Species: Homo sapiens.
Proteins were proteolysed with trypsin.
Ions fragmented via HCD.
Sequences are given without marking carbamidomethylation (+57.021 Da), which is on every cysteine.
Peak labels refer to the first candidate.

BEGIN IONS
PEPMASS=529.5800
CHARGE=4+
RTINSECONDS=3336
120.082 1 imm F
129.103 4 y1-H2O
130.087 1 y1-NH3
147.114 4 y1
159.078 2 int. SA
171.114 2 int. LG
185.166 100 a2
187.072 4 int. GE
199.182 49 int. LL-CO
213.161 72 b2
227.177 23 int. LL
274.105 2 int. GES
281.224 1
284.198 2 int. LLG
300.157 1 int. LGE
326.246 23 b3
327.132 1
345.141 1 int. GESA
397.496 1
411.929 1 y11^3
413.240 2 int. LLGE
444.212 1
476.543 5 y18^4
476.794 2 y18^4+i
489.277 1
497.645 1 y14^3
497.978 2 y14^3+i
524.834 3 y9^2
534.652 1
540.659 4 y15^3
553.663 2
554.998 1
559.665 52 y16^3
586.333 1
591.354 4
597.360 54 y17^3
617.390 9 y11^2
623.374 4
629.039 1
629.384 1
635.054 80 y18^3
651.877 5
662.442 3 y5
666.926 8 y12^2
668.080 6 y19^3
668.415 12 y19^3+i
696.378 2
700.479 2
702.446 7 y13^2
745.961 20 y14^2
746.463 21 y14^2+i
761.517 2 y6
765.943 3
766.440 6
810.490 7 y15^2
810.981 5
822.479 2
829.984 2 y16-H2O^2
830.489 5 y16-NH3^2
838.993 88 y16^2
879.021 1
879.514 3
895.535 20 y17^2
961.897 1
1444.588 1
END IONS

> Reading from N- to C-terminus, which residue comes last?
Lysine, K.

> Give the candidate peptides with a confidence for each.
LVLLGESAVGKSSLVLRFVK (high)